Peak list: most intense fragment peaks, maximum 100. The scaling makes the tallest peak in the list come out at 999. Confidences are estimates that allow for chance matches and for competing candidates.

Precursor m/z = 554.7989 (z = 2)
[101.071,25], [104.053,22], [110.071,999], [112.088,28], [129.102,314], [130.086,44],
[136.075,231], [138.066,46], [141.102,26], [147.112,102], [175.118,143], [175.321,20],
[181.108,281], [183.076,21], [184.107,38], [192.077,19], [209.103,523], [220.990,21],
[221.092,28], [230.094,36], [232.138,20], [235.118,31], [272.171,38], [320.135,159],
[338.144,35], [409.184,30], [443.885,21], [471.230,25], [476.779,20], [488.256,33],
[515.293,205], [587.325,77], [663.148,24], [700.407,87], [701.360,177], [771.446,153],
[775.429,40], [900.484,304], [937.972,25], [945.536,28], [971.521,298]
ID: HAEALVNAAGR 0.99
Elemental formula: C46H77N17O15
Calculated monoisotopic mass: 1107.5785 Da
Intensity explained: 67%
Cleavages seen: 8 of 10
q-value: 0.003
From protein: Uncharacterized protein (PCOR1329_LOCUS54866, A0ABN9V5F5)
Location: 423-433
Precursor neutral mass: 1107.583 Da
Order not fixed by the main ion series: N7-A9
Interpreted peaks:
110.071,immonium H
112.088,immonium R-NH3
175.118,y1
181.108,a2
209.103,b2
232.138,y2
320.135,b3-H2O
338.144,b3
409.184,b4
471.230,y5-NH3
488.256,y5
587.325,y6
700.407,y7
771.446,y8
900.484,y9
971.521,y10

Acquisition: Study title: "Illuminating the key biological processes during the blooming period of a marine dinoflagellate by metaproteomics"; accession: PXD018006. Material from Prorocentrum donghaiense was analysed. The sample: material: cells (field phytoplankton); setting: coastal sea, dinoflagellate bloom area; extract: tryptic peptides, high-pH reversed-phase fraction. Proteins were digested with trypsin. Fragmentation: HCD; instrument: Q Exactive HF.